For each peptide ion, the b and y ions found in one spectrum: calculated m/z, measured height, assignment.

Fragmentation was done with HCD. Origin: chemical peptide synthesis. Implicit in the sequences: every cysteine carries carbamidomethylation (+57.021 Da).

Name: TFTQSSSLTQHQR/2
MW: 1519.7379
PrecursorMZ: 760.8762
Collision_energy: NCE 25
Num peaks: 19
175.119 4 y1
249.123 24 b2
303.178 15 y2
350.171 4 b3
440.236 24 y3
565.262 7 b5
568.295 13 y4
586.294 17 y10^2
636.818 100 y11^2
669.343 25 y5
710.352 18 y12^2
782.427 7 y6
869.459 20 y7
956.491 28 y8
1043.523 57 y9
1171.581 19 y10
1218.575 11 b11
1272.629 23 y11
1346.634 7 b12

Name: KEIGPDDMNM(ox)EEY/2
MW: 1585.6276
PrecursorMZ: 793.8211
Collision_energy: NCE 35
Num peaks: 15
182.081 100 y1
258.145 31 b2
311.124 5 y2
371.229 78 b3
428.250 29 b4
440.166 8 y3
500.724 8 b9^2
574.242 30 b10^2
587.202 5 y4
640.330 28 b6
755.357 39 b7
886.398 34 b8
1000.440 51 b9
1147.476 8 b10
1276.518 6 b11

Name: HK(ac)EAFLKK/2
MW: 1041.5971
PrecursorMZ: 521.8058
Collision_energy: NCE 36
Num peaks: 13
147.113 97 y1
275.208 48 y2
308.172 100 b2
388.292 13 y3
437.214 25 b3
508.251 58 b4
535.360 3 y4
606.397 12 y5
655.320 94 b5
735.440 22 y6
768.404 64 b6
896.499 4 b7
905.545 39 y7

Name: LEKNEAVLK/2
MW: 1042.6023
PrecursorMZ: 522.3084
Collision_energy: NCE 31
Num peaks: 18
147.113 43 y1
243.134 37 b2
260.197 37 y2
343.179 4 b6^2
359.265 7 y3
371.229 1 b3
401.245 75 y7^2
430.302 13 y4
465.766 31 y8^2
485.272 7 b4
559.345 11 y5
614.314 4 b5
673.388 72 y6
685.352 11 b6
784.420 28 b7
801.483 100 y7
897.504 12 b8
930.525 29 y8

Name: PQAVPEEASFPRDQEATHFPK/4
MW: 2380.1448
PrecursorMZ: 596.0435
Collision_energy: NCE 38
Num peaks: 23
147.113 20 y1
226.119 48 b2
244.166 80 y2
264.650 1 y4^2
297.156 83 b3
315.174 2 y5^2
391.234 22 y3
396.224 100 b4
493.277 6 b5
622.320 21 b6
629.341 3 y5
662.650 1 y17^3
663.333 18 y11^2
700.378 5 y6
736.868 5 y12^2
751.362 10 b7
780.384 19 y13^2
815.902 8 y14^2
880.424 6 y15^2
909.431 2 b9
927.437 5 b17^2
944.945 4 y16^2
993.471 2 y17^2

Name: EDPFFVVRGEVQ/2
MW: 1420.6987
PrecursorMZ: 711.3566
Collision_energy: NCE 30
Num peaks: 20
147.076 43 y1
245.077 13 b2
246.145 18 y2
342.130 7 b3
432.209 2 y4
467.261 5 y8^2
489.198 7 b4
524.267 2 b9^2
588.310 25 y5
589.322 68 y10^2
636.266 14 b5
687.378 58 y6
735.335 8 b6
786.447 78 y7
933.515 100 y8
990.504 5 b8
1080.584 28 y9
1176.568 14 b10
1177.636 20 y10
1275.637 10 b11

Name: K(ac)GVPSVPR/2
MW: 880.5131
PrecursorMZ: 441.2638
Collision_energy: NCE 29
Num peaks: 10
175.119 1 y1
228.134 32 b2
272.172 7 y2
278.166 8 y5^2
327.203 39 b3
371.240 1 y3
458.272 4 y4
555.325 100 y5
654.393 8 y6
711.415 15 y7

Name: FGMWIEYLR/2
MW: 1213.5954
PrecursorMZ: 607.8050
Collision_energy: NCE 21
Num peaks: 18
175.119 10 y1
205.097 23 b2
288.203 7 y2
336.138 33 b3
440.240 8 y6^2
451.266 20 y3
505.760 42 y7^2
522.217 32 b4
534.271 1 y8^2
580.309 72 y4
635.301 23 b5
693.393 97 y5
764.344 7 b6
879.472 100 y6
927.407 4 b7
1010.513 18 y7
1040.491 4 b8
1067.534 22 y8